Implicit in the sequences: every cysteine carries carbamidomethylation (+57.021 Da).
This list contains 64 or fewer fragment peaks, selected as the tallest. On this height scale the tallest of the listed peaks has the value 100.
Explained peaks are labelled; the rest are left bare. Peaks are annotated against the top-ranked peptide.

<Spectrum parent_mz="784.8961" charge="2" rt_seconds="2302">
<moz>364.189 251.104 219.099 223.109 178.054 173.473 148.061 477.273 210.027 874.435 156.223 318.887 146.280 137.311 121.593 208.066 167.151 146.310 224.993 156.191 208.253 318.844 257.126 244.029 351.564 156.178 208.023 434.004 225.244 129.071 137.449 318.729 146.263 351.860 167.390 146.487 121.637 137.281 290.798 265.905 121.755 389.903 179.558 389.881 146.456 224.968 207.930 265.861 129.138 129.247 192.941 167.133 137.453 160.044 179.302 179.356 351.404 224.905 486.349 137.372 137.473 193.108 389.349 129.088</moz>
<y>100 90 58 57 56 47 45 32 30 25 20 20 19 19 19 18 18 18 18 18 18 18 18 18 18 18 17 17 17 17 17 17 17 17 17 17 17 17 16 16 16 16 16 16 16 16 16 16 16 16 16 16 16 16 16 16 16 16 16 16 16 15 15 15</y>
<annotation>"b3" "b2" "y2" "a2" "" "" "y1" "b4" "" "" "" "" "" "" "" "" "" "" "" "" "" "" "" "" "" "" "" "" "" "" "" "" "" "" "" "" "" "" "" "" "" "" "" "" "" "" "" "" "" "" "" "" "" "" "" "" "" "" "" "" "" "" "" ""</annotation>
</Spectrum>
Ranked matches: {"SYIIFDLEQQLAE": 0.55, "none of these": 0.45}
Precursor neutral mass: 1567.778 Da

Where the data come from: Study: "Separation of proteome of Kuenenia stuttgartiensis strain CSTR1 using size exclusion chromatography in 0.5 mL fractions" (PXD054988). Sample from Candidatus Kuenenia stuttgartensis. Conditions of this sample: run type: fraction series; strain: CSTR1; material: cell extract; extract: size exclusion fraction F3 (0.5 mL); fraction: F3. Digestion enzyme: trypsin. Spectra were recorded on Orbitrap Fusion using HCD fragmentation.